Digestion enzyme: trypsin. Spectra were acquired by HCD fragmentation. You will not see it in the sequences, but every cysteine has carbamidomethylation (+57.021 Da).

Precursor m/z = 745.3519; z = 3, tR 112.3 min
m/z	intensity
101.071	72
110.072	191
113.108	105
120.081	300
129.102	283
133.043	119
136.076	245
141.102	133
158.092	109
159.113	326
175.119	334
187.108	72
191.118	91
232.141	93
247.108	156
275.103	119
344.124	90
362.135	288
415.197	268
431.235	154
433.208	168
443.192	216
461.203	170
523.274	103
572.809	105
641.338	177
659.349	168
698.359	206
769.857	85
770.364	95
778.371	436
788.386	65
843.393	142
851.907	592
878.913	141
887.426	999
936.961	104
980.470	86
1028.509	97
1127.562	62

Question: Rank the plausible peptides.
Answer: (pyro)-QYSVAFCNHVRTEVEQQR
Match confidence: very strong, 99%
Lower-ranked matches: -

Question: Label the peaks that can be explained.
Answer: 175.119 [y(1)], 431.235 [y(3)], 659.349 [y(5)], 788.386 [y(6)], 523.274 [y(8) 2+], 572.809 [y(9) 2+], 641.338 [y(10) 2+], 698.359 [y(11) 2+], 778.371 [y(12) 2+], 851.907 [y(13) 2+], 887.426 [y(14) 2+], 936.961 [y(15) 2+], 980.470 [y(16) 2+], 275.103 [b(2)], 362.135 [b(3)], 461.203 [b(4)], 158.092 [y(1)-NH3], 1028.509 [y(8)-NH3], 769.857 [y(12)-NH3 2+], 843.393 [y(13)-NH3 2+], 878.913 [y(14)-NH3 2+], 344.124 [b(3)-H2O], 443.192 [b(4)-H2O], 247.108 [a(2)], 433.208 [a(4)], 159.113 [int(SV-CO)], 187.108 [int(SV)], 101.071 [Imm-Q], 110.072 [Imm-H], 120.081 [Imm-F], 133.043 [Imm-C(cam)], 136.076 [Imm-Y], 770.364 [y(12)-NH3 2+ M+1]

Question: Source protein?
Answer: Protein Niban 1 (NIBAN1, Q9BZQ8), residues 35 to 52.

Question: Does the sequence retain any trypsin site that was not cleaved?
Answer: 1 missed: after R11.